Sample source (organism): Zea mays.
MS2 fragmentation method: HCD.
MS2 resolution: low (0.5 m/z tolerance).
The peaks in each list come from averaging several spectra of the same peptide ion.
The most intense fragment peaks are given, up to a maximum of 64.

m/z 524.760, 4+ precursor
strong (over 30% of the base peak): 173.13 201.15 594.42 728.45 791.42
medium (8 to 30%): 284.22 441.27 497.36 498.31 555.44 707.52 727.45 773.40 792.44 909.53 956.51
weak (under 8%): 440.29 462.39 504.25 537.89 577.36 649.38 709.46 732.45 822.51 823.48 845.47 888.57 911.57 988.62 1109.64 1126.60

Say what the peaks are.
440.29 → y4
497.36 → y5 +G
594.42 → y6 +P
707.52 → y7 +I
822.51 → y8 +D
909.53 → y9 +S
1109.64 → y11 +SI
555.44 → y11++
791.42 → b7
888.57 → b8 +P
537.89 → b10++ +VS
577.36 → y6-NH3
773.40 → b7-H2O
498.31 → y5 isotope
792.44 → b7 isotope

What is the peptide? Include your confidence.
GM(+15.99)RDLSDPVSISDIPGAGHR
ID confidence: 0.99
Lower-ranked matches: nothing close

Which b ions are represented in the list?
b7, b8 and b10.